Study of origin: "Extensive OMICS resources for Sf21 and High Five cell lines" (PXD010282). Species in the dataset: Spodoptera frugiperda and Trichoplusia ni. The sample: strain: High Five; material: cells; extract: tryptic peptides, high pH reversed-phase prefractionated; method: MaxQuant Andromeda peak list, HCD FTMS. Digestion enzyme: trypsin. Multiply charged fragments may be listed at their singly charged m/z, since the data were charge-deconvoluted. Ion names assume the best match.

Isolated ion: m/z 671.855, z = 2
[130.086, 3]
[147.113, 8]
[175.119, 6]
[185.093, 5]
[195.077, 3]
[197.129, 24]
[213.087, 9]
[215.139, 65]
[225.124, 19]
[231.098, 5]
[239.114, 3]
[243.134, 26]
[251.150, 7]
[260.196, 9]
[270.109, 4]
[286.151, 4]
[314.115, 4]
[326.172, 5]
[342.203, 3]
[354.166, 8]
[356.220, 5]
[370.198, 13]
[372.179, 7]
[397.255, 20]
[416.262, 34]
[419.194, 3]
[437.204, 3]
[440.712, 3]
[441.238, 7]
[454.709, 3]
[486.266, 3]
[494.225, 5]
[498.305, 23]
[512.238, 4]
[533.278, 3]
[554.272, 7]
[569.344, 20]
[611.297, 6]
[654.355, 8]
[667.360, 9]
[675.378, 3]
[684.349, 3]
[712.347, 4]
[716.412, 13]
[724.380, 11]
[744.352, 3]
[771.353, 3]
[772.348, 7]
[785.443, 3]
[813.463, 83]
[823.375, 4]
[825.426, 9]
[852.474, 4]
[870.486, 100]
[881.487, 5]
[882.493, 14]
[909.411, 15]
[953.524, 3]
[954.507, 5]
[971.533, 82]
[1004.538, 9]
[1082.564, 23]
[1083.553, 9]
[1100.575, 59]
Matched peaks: 147.113 y1; 260.196 y2; 397.255 y3; 498.305 y4; 569.344 y5; 716.412 y6; 813.463 y7; 870.486 y8; 971.533 y9; 486.266 y9++; 1100.575 y10; 243.134 b2; 372.179 b3; 130.086 y1-NH3; 852.474 y8-H2O; 953.524 y9-H2O; 954.507 y9-NH3; 1082.564 y10-H2O; 1083.553 y10-NH3; 225.124 b2-H2O; 354.166 b3-H2O; 512.238 b5-H2O; 215.139 a2; 213.087 int. ET-H2O; 231.098 int. ET; 239.114 int. TH; 251.150 int. HL; 554.272 int. PFATH; 667.360 int. PFATHL
Top hit: ELETGPFATHLK - almost certain
Mods: none
Monoisotopic mass: 1341.6929 Da
Explained intensity: 72%
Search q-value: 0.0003
Organism: Trichoplusia ni
Measured neutral mass: 1341.695 Da
Residues whose order the peaks leave open: E1-L2